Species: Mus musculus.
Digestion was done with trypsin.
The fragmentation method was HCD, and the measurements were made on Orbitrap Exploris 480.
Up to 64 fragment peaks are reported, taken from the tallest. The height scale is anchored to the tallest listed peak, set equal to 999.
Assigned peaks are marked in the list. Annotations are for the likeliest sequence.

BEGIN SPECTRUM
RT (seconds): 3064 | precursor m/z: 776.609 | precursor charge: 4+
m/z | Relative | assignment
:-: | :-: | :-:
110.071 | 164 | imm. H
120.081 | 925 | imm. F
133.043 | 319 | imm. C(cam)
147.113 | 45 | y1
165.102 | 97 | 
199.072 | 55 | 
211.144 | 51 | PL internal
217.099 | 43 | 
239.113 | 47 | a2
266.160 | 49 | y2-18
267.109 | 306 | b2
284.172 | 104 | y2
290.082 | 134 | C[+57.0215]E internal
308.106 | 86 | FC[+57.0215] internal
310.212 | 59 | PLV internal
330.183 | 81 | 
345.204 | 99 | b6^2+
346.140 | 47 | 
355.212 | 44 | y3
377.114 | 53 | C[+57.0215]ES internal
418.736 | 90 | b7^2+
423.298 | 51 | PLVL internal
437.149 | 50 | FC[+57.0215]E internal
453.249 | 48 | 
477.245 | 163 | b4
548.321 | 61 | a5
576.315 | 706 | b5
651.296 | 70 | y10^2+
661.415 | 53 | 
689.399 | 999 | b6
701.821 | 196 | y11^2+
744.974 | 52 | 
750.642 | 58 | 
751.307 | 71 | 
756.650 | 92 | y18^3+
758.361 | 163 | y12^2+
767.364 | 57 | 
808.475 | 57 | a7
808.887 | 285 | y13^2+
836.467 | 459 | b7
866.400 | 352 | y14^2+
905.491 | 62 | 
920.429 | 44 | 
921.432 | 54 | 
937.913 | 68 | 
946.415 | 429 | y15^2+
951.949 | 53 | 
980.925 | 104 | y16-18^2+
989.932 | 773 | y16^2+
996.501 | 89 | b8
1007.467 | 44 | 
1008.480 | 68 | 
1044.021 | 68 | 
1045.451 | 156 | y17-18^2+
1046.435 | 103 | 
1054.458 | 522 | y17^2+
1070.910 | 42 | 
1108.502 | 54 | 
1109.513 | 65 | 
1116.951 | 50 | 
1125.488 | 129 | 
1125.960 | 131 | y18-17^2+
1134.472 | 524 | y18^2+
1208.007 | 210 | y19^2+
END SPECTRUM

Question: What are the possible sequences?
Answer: HEPLVLFC[+57.0215]ESC[+57.0215]DTLTC[+57.0215]RDC[+57.0215]QLNAHK
Estimated confidence: probable

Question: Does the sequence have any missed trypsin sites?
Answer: Missed sites: 1, after R17.